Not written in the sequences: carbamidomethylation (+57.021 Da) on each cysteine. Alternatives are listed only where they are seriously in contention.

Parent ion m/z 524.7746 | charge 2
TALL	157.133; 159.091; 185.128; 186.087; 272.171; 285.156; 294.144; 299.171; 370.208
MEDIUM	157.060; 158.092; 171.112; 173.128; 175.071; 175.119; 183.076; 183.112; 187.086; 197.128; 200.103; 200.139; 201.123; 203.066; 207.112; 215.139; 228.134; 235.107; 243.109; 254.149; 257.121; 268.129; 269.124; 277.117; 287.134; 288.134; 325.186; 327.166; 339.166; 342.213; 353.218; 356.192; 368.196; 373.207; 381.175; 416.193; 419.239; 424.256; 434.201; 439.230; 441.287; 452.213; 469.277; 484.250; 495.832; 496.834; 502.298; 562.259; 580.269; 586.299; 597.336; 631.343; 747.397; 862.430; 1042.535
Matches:
1) ALNAVQASFQ, probability 99%
Chemical formula: C46H73N13O15 | Monoisotopic mass: 1047.5349 Da | Cleavages seen: 7 of 9 | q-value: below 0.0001 | Source protein: PpiC domain-containing protein (SPO2145, Q5LRI3) | Species: Ruegeria pomeroyi
Explained peaks:
* 299.17 = b3
* 294.14 = y2
* 370.21 = b4
* 157.13 = a2
* 185.13 = b2
* 285.16 = int(NAV)
* 277.12 = y2-NH3
* 469.28 = b5
* 342.21 = a4
* 562.26 = y5-H2O
* 269.12 = int(QAS-H2O)
* 287.13 = int(QAS)
* 381.18 = y3
* 434.20 = y4-H2O
* 452.21 = y4
* 580.27 = y5
* 597.34 = b6

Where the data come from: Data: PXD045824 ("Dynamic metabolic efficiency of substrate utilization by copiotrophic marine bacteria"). The study's record names Alteromonas macleodii and Ruegeria pomeroyi DSS-3. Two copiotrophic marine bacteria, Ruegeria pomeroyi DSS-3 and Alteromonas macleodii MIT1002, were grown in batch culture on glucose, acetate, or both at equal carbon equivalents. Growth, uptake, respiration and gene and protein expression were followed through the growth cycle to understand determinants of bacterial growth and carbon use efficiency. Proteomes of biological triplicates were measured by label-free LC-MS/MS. Protease: trypsin. Instrument: Orbitrap Fusion.